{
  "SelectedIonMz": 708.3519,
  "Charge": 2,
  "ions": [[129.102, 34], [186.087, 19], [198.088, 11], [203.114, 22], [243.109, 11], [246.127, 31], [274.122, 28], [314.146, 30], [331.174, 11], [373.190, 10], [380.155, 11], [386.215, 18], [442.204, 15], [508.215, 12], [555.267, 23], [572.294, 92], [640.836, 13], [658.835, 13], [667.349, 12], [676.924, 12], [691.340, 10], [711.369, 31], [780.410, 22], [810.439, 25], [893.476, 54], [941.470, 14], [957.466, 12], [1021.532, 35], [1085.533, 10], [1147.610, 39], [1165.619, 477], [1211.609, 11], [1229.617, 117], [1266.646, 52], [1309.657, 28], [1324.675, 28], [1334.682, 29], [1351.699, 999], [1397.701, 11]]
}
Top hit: AGGQQM(ox)VRPGGRW [fairly high]
Chemical formula: C59H94N22O17S
Calculated mass: 1414.6888 Da
Error: +0.3 ppm
Explained intensity: 14%
Bonds covered: 6 of 12
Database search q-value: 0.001
Precursor neutral mass: 1414.689 Da
Labelled peaks: 186.087 is b3, 314.146 is b4, 442.204 is b5, 555.267 is y5-NH3, 572.294 is y5, 711.369 is y6-NH3, 780.410 is b8-CH4SO, 810.439 is y7-NH3, 941.470 is b9, 957.466 is y8-NH3, 1085.533 is y9-NH3, 1147.610 is b12-CH4SO, 1211.609 is b12

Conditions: This sample is of Caenorhabditis elegans origin. Sample details: strain: syp-4::ha(ie29); gfp::cosa-1(meIs8); genotype: HA-tagged SYP-4, GFP-tagged COSA-1; material: meiotic nuclei from germline; time: young adult (48 hours after L1); medium: peptone-enriched nematode growth medium with E. coli OP50; treatment: bait: anti-HA antibody (SYP-4::HA); extract: anti-HA immunoprecipitation, in-gel digestion. Digest: chymotrypsin.